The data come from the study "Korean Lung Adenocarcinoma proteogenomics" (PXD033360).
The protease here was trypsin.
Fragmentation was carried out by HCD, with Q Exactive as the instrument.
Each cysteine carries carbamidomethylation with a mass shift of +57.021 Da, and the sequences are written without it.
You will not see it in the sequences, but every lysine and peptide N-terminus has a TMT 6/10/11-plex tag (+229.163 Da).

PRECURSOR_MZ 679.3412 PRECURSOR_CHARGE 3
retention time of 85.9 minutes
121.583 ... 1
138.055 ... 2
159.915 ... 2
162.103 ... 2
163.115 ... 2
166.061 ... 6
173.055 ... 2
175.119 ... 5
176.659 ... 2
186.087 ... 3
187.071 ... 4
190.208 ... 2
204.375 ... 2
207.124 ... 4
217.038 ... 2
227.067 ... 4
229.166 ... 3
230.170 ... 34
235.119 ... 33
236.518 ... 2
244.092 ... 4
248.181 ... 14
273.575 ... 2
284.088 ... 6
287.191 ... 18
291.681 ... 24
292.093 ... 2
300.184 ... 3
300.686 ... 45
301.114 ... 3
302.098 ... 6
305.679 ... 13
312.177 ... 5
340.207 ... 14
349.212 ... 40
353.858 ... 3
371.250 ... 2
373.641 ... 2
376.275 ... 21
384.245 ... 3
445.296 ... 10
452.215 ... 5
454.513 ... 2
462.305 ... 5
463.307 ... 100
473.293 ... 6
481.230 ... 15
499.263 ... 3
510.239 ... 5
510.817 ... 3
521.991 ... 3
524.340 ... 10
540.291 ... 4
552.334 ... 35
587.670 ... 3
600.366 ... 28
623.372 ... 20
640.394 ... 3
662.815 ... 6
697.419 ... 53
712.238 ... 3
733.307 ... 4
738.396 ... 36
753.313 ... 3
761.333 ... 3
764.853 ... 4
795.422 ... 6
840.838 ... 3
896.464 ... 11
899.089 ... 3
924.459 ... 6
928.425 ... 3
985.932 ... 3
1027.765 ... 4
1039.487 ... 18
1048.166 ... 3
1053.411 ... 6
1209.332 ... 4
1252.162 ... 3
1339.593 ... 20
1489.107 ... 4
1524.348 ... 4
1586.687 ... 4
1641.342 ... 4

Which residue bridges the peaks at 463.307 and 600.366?
The step is 137.059; histidine (H) has residue mass 137.059 and matches it.

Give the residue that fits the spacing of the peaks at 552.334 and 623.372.
The separation is 71.038, consistent with alanine (A) at residue mass 71.037.

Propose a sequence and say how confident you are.
GPPAADGEDGQDPHSK (prob. 99%)

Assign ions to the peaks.
int. DG (173.06), int. GQ (186.09), int. AD (187.07), int. PH-CO (207.12), tag ion (230.17), int. PH (235.12), int. QD (244.09), int. DGE-H2O (284.09), b1 (287.19), y3-H2O^2+ (291.68), y3^2+ (300.69), int. DGQ (301.11), int. DGE (302.10), y4-H2O^2+ (340.21), y4^2+ (349.21), y1 (376.28), b2 (384.25), y2-H2O (445.30), int. PPAAD (452.22), y2 (463.31), y7^2+ (499.26), a4 (524.34), b4 (552.33), y3 (600.37), b5 (623.37), y4 (697.42), b6 (738.40), b7 (795.42), a8 (896.46), b8 (924.46), b9 (1039.49), b12 (1339.59)

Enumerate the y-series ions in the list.
y1, y2, y3, y4 and y7.